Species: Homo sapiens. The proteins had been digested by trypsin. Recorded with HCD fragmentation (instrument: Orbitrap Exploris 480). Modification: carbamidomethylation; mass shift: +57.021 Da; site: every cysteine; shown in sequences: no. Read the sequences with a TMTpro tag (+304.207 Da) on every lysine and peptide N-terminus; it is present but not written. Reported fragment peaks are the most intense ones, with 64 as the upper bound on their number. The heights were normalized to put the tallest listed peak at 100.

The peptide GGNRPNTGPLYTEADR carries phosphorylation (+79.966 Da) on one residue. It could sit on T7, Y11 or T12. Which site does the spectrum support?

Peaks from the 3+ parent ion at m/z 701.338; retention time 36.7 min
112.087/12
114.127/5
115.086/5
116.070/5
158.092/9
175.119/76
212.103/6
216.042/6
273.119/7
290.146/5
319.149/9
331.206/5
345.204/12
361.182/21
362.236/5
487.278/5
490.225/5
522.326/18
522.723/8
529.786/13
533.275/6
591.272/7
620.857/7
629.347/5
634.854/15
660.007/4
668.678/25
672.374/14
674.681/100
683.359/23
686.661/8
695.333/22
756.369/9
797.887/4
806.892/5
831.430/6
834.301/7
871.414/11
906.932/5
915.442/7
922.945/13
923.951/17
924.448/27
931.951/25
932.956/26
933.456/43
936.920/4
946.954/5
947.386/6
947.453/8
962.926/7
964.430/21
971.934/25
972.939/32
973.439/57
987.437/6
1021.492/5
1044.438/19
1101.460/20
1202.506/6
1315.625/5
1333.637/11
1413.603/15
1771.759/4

Ion(s) y5 at 591.272 and b11++ at 756.369: match for Y11, no match for T12. The ion evidence from b10++ at 634.854, y8 at 1044.438 and y9 at 1101.460 matches a modified Y11 and not a modification on T7. Answer: Y11 (GGNRPNTGPLY(ph)TEADR).

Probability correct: 99%
Labelled peaks: {"imm R-NH3": 112.087, "y1-NH3": 158.092, "y1": 175.119, "imm Y(ph)": 216.042, "y2-NH3": 273.119, "y2": 290.146, "b4++": 345.204, "y3": 361.182, "b1": 362.236, "y4": 490.225, "y8++": 522.723, "b8++": 529.786, "y5": 591.272, "b10++": 634.854, "prec-H3PO4+++": 668.678, "b4-NH3": 672.374, "prec-H2O+++": 695.333, "b11++": 756.369, "b12-H2O++": 797.887, "b12++": 806.892, "y6": 834.301, "b13++": 871.414, "b14++": 906.932, "y7": 947.386, "y8": 1044.438, "y9": 1101.460, "y10": 1202.506, "y12": 1413.603}